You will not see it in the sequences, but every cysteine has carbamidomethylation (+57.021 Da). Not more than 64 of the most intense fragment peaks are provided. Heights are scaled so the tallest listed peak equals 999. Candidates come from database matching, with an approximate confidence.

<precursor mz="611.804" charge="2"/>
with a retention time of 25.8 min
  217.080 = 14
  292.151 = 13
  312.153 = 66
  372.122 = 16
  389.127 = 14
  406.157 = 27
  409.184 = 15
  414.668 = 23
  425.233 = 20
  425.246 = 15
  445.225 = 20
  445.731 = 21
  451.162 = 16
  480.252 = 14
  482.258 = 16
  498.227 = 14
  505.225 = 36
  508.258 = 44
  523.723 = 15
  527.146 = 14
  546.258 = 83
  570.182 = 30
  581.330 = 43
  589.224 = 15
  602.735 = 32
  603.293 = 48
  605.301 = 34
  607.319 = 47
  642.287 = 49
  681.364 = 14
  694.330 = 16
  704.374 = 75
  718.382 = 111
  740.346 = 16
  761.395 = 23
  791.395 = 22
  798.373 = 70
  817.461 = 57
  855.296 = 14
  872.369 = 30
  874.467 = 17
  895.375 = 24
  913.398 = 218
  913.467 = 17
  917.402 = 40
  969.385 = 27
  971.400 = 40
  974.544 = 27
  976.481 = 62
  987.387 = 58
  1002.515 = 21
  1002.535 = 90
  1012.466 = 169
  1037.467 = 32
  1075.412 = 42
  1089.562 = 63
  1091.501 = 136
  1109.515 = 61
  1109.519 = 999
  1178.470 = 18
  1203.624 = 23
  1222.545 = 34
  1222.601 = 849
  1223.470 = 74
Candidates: {"LPVDGVHVGQSD": "99%"}
Mods: none
Molecular formula: C52H83N15O19
From protein: Thiamine-phosphate synthase (thiE, A0A0H3CD41)
Location: 79-90
Protein's organism: Caulobacter vibrioides
Observed mass: 1221.593 Da
Order taken from the database: none
Peak assignments: 406.157: y4, 505.225: y5, 642.287: y6, 798.373: y8, 913.398: y9, 1012.466: y10, 1109.519: y11, 425.233: b4, 482.258: b5, 581.330: b6, 718.382: b7, 817.461: b8, 874.467: b9, 1002.535: b10, 1089.562: b11, 389.127: y4-NH3, 895.375: y9-H2O, 498.227: y10-NH3++, 1091.501: y11-H2O, 546.258: y11-H2O++, 974.544: a10, 603.293: precursor-NH3++, 1222.601: precursor, 312.153: int(PVD), 409.184: int(DGVH), 605.301: int(PVDGVH)

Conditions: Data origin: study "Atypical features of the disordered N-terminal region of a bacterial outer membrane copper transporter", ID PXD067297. Source organism: Caulobacter vibrioides NA1000. Experimental condition: strain: NA1000; medium: PYE. Cleavage enzyme: trypsin. Recorded on timsTOF Pro.